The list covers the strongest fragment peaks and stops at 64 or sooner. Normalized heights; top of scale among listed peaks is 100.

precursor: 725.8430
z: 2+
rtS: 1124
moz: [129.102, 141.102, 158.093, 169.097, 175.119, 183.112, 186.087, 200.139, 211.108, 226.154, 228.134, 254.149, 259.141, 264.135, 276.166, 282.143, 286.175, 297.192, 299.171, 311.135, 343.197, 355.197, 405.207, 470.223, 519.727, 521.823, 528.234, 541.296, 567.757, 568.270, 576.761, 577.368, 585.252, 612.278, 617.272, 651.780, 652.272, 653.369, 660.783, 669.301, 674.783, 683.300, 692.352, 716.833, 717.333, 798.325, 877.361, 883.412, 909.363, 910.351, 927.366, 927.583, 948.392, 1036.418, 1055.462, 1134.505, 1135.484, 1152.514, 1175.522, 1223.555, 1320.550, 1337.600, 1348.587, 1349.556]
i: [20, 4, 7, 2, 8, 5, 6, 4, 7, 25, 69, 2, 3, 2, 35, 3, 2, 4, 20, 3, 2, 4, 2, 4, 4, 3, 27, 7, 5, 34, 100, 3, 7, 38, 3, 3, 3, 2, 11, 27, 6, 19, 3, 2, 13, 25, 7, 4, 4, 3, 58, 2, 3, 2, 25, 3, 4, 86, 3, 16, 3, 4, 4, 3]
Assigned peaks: 175.119: y1 +R | 276.166: y2 +T | 405.207: y3 +E | 568.270: y4 +Y | 683.300: y5 +D | 798.325: y6 +D | 927.366: y7 +E | 1055.462: y8 +K | 528.234: y8++ | 1152.514: y9 +P | 576.761: y9++ | 1223.555: y10 +A | 612.278: y10++ | 1337.600: y11 +N | 669.301: y11++ | 228.134: b2 +IN | 299.171: b3 +A | 883.412: b8 | 1175.522: b10 +YE | 158.093: y1-NH3 | 259.141: y2-NH3 | 909.363: y7-H2O | 1134.505: y9-H2O | 1135.484: y9-NH3 | 567.757: y9-H2O++ | 660.783: y11-NH3++ | 211.108: b2-NH3 | 282.143: b3-NH3 | 200.139: a2 | 716.833: p-H2O++ | 717.333: p-NH3++ | 141.102: internal AP-CO | 169.097: internal AP | 186.087: internal NA | 226.154: internal PK | 297.192: internal APK | 355.197: internal PKE | 470.223: internal PKED | 585.252: internal PKEDD
Best hit: INAPKEDDYETR, confident, 99%
Precursor mass error: -1.5 ppm | Backbone bonds with an ion: 11 of 11 | Order not shown by the fragments: none

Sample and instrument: Recorded for this sample: run type: standard. Ion dissociation was performed by HCD. These are synthetic peptides, not a digest.